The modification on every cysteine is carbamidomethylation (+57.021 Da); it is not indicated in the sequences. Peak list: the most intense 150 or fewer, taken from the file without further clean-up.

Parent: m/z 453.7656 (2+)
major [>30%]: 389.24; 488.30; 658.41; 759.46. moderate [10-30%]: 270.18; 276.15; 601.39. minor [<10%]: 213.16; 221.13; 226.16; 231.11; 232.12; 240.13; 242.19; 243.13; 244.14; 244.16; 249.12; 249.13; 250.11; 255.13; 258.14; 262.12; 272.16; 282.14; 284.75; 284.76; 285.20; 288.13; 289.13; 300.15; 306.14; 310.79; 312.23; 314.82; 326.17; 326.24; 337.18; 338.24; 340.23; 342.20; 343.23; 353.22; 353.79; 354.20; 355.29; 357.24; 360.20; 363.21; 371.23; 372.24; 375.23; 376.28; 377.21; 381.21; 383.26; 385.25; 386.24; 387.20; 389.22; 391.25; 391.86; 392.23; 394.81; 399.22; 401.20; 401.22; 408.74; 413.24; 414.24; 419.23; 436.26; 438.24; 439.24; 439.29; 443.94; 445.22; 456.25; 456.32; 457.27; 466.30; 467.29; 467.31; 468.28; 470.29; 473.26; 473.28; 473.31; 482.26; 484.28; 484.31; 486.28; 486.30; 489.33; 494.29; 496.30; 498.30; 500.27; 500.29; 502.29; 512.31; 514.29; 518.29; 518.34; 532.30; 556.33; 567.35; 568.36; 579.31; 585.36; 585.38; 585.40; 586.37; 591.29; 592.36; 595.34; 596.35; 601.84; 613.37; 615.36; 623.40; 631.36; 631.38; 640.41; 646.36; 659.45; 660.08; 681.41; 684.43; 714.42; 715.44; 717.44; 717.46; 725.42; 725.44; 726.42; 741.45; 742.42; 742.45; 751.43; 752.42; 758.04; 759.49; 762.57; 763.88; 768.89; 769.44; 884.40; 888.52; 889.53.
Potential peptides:
1. FTGIVIEK (confident)
Modifications: none; Precursor mass error: -6.1 ppm; Explained intensity: 69%; Protein: Large ribosomal subunit assembly factor BipA (bipA, A0A0H3C6J8); Position in protein: 418-425; Organism: Caulobacter vibrioides; Termini: one end was not made by the enzyme; Order not fixed by the main ion series: E7-K8
Marked peaks:
221.13	a2
231.11	b2-H2O
249.12	b2
258.14	y2-H2O
270.18	GIV internal
272.16	TGI internal
276.15	y2
288.13	b3-H2O
306.14	b3
326.24	IVI internal
342.20	VIE internal
371.23	y3-H2O
383.26	GIVI internal
389.24	y3
401.22	b4-H2O
419.23	b4
470.29	y4-H2O
488.30	y4
500.29	b5-H2O
518.29	b5
601.39	y5
613.37	b6-H2O
631.38	b6
658.41	y6
741.45	y7-H2O
742.42	b7-H2O
742.45	y7-H2O+i
759.46	y7

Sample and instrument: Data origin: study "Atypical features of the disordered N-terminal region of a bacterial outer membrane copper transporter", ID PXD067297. Taxon: Caulobacter vibrioides NA1000. Proteins were subjected to digestion with trypsin. Note that the instrument was timsTOF Pro.